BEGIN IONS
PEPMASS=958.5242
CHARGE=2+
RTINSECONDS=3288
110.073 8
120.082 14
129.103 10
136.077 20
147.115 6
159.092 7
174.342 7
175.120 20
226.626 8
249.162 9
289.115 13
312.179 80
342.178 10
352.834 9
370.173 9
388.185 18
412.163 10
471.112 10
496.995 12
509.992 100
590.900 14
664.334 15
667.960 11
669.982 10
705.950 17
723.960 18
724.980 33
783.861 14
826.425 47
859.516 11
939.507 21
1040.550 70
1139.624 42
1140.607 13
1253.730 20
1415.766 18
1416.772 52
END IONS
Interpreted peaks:
  175.12 y1+
  312.18 y2+
  826.43 y8+
  939.51 y9+
  1040.55 y10+
  1139.62 y11+
  1415.77 y13+
  289.12 b4+
  388.19 b5+
  664.33 b7+
  370.17 b5-H2O+
  110.07 imm. H
  136.08 imm. Y
Putative peptide: SSGGVIYLVTITAAGVDHR
Certainty: 99%
Precursor error: +9.1 ppm | Share of listed intensity explained: 47% | Source protein: Proteasome subunit beta type-9 (PSMB9, P28065) | Protein positions: 188-206 | Precursor neutral mass: 1915.034 Da | Order taken from the database: S1-G4, T12-D17

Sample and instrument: Species of origin: Homo sapiens. Peptide fragmentation: HCD.